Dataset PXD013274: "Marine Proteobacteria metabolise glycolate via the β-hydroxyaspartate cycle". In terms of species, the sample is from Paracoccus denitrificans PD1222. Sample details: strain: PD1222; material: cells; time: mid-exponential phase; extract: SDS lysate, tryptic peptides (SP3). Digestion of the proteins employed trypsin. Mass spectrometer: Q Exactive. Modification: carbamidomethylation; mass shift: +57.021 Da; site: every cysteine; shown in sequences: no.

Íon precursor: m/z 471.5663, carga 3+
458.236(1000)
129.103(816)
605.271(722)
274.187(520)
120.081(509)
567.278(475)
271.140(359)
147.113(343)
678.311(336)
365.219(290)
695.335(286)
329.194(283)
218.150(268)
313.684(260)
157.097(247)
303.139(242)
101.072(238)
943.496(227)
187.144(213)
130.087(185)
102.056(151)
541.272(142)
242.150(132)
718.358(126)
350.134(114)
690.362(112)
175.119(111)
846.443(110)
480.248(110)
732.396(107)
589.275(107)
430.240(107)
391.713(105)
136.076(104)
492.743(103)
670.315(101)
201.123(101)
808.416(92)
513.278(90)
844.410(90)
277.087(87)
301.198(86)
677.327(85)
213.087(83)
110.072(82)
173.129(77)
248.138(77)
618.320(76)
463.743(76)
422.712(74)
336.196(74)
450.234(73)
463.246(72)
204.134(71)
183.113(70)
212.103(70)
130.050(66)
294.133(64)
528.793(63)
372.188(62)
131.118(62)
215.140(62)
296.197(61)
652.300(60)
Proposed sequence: RTAEM(ox)IQSDFAK
Chance of being right: 0.99
Not ruled out: -
Chemical formula: C59H97N17O21S | Calculated monoisotopic mass: 1411.6766 Da | Error: +0.4 ppm | Intensity explained: 66% | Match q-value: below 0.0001 | Species: Paracoccus denitrificans
Ions assigned: imm(Q) 101.07, imm(E) 102.06, imm(F) 120.08, y1-H2O+ 129.10, y1-NH3+ 130.09, y1+ 147.11, y3++ 183.11, y2-NH3+ 201.12, y2+ 218.15, int(IQ) 242.15, int(EM(ox)) 277.09, b5-H2O++ 294.13, a3+ 301.20, b5++ 303.14, b3+ 329.19, int(SDF) 350.13, y3+ 365.22, a4+ 430.24, prec-CH4SO+++ 450.23, b4+ 458.24, y4+ 480.25, b5-CH4SO+ 541.27, y5+ 567.28, b10-H2O++ 589.28, b5+ 605.27, y6-H2O+ 677.33, y6-NH3+ 678.31, a6+ 690.36, y6+ 695.34, b6+ 718.36, y7+ 808.42